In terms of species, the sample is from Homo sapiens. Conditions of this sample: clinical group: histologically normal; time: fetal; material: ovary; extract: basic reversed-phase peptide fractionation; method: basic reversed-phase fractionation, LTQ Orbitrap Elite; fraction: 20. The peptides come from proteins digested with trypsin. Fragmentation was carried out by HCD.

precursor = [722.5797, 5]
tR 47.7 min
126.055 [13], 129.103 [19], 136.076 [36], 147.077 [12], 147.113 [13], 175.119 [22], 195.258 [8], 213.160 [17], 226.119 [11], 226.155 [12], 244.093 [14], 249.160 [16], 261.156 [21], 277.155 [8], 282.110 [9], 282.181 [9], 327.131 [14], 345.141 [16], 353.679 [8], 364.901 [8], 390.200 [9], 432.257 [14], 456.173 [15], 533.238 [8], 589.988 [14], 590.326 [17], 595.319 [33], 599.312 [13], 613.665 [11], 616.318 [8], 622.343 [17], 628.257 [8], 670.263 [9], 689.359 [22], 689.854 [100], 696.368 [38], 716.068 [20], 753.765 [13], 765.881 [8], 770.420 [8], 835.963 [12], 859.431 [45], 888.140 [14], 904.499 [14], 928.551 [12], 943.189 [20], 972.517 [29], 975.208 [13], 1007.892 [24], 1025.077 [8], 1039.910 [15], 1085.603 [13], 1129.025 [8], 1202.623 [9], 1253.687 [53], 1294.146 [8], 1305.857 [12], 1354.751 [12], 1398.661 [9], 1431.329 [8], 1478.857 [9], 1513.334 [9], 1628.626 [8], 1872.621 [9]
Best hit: SSSTEPPPPVRQEPSPKPNNKTPAILYTYSGLR [90%]
Modified residues: none
Molecular formula: C160H254N44O51
Theoretical neutral mass: 3607.8635 Da
Taxon: Homo sapiens
Neutral mass: 3607.862 Da
Identified fragments: 136.076 immonium Y; 147.077 a2; 175.119 y1; 244.093 b3-18; 282.181 int(PAI); 345.141 b4-18; 432.257 y4; 595.319 y5; 696.368 y6; 859.431 y7; 904.499 y16(2+); 972.517 y8; 975.208 y26(3+); 1039.910 y28(3+); 1085.603 y9; 1253.687 y11; 1354.751 y12